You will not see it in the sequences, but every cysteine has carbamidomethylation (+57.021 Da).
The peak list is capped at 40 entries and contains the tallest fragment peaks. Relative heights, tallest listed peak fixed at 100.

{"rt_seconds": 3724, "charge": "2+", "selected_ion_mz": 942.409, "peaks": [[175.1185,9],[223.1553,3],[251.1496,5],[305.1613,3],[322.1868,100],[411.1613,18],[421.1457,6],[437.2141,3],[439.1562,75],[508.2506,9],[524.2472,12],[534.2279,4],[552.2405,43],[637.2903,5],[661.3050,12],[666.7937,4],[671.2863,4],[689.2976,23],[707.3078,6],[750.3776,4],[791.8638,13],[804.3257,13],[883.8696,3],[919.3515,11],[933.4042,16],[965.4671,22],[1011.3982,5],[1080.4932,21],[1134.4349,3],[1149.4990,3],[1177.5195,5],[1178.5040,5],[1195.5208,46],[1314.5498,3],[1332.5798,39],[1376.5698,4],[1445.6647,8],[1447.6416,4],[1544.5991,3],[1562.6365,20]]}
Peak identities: 175.1185 [y1] | 322.1868 [y2] | 437.2141 [y3] | 508.2506 [y4] | 637.2903 [y5] | 750.3776 [y6] | 965.4671 [y8] | 1080.4932 [y9] | 804.3257 [b7] | 919.3515 [b8] | 1134.4349 [b10] | 1376.5698 [b12] | 1562.6365 [b14] | 305.1613 [y2-17] | 1177.5195 [y10-17] | 1314.5498 [y11-17] | 933.4042 [parent-18^2+] | 223.1553 [internal HL-28] | 251.1496 [internal HL]
Assignment: (carb)-SGDHLHNDSQIEADFR 0.99
Modified residues: carbamylation on the N-terminus
Elemental formula: C77H114N26O30
Monoisotopic mass: 1882.8194 Da
Intensity explained: 44%
Source protein: DNA topoisomerase 1 (TOP1, P11387)
Residues: 2-17
Order taken from the database: S1-N7, S9-Q10

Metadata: The sample was sourced from Homo sapiens. Proteins were subjected to digestion with trypsin. Fragmentation method: HCD.